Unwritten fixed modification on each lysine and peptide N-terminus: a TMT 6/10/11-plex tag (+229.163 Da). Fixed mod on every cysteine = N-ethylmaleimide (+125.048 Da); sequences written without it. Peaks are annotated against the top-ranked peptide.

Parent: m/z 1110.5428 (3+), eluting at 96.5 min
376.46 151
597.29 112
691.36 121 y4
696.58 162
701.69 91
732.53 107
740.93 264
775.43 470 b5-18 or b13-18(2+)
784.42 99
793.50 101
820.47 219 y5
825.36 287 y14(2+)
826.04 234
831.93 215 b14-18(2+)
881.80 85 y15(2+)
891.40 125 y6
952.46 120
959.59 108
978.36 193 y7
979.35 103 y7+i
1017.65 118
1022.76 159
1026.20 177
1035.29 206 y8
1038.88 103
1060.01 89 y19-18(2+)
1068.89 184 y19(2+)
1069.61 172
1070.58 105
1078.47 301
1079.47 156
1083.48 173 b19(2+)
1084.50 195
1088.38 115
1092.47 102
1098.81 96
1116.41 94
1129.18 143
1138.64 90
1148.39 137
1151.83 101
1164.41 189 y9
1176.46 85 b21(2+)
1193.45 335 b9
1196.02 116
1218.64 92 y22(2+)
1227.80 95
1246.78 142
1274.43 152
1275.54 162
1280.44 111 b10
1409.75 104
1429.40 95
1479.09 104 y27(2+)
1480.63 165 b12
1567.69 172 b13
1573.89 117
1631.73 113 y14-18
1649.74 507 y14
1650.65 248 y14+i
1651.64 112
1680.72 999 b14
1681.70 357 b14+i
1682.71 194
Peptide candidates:
* E(me)EGSFTEGLSEASLPSGLMEGSAEDAEK (weak, 50%)
* EE(me)GSFTEGLSEASLPSGLMEGSAEDAEK (very weak, 35%)
Same sequence; the site is what is uncertain.
From protein: Caveolae-associated protein 2 (Cavin2, Q63918) | Species: Mus musculus | Observed mass: 3328.607 Da

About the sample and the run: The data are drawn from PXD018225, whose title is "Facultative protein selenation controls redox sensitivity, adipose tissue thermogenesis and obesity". The specimen is from Mus musculus. Digestion was done with trypsin. The spectra come from LTQ Orbitrap Velos, and fragmentation was by CID. Low-resolution MS/MS; allow 0.5 m/z on fragment masses.